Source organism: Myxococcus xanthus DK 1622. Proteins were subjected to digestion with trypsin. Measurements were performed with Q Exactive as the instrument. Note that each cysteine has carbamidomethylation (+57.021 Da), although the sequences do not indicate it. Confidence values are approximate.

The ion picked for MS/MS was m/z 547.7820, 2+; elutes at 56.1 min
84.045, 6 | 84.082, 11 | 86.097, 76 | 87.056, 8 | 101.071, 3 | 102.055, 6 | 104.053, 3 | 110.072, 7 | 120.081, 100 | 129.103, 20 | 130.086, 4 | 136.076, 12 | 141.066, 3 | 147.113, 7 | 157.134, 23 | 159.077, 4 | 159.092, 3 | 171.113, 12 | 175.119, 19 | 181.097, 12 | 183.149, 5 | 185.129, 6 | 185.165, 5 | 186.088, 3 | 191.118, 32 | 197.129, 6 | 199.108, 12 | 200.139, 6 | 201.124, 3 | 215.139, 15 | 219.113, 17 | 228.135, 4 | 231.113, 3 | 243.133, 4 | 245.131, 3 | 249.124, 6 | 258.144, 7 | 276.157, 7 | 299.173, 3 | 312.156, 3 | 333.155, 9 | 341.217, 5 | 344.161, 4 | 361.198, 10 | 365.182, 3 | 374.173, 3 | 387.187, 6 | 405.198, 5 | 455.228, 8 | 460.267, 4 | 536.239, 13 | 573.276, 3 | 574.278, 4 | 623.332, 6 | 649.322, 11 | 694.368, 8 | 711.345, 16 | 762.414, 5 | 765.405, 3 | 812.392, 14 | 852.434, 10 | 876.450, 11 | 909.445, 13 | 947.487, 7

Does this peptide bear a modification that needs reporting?
No modifications to list.

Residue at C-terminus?
Lysine (K).

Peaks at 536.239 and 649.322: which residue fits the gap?
The two peaks differ by 113.083; this matches leucine or isoleucine (L/I), residue mass 113.084.

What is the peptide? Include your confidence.
FANLLMEEK
Chance of being right: 99%

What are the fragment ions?
E-H2O immonium (84.045); K-NH3 immonium (84.082); L/I immonium (86.097); N immonium (87.056); E immonium (102.055); M immonium (104.053); F immonium (120.081); y1-H2O (129.103); y1-NH3 (130.086); y1 (147.113); int. AN (186.088); a2 (191.118); int. NL-CO (200.139); b2 (219.113); int. NL (228.135); int. LM (245.131); y2-H2O (258.144); y2 (276.157); int. ANL (299.173); b3 (333.155); int. NLL (341.217); int. LME (374.173); y3-H2O (387.187); y3 (405.198); y4 (536.239); y5 (649.322); y6 (762.414); y7 (876.450); y8 (947.487)

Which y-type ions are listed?
y1, y2, y3, y4, y5, y6, y7 and y8.

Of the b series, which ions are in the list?
b2 and b3.

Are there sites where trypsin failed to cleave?
The peptide contains none.

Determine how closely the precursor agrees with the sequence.
The computed m/z is 547.7812; the error is therefore +1.5 ppm.